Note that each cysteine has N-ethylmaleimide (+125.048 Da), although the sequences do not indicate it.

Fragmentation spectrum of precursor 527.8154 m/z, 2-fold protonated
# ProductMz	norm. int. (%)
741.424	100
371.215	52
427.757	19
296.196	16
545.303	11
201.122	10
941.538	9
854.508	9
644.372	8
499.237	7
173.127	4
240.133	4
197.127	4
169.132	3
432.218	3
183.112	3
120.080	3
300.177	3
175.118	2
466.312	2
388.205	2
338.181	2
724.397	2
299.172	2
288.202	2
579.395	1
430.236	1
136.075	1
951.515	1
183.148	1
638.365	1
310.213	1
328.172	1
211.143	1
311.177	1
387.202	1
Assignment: LSLPVLQER (99%)
Calculated mass: 1053.6182 Da | Mass error: -1.9 ppm | Matched intensity: 88% | Bonds covered: 7 of 8 | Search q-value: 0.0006 | Measured neutral mass: 1053.616 Da | Order not fixed by the main ion series: Q7-E8
Assignments:
* 169.13 = int(PV-CO)
* 173.13 = a2+
* 175.12 = y1+
* 183.11 = b2-H2O+
* 183.15 = int(LP-CO)
* 197.13 = int(PV)
* 201.12 = b2+
* 211.14 = int(LP)
* 296.20 = b3-H2O+
* 310.21 = int(LPV)
* 371.22 = y6++
* 427.76 = y7++
* 432.22 = y3+
* 545.30 = y4+
* 644.37 = y5+
* 724.40 = y6-NH3+
* 741.42 = y6+
* 854.51 = y7+
* 941.54 = y8+

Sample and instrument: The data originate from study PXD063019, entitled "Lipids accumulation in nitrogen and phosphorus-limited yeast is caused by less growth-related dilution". The study's record names Yarrowia lipolytica and Rhodotorula toruloides. Recorded for this sample: strain: IFO0880; material: cells; method: label-free data-dependent acquisition, Orbitrap Fusion Lumos. Proteins were proteolysed with trypsin. Ions fragmented via HCD.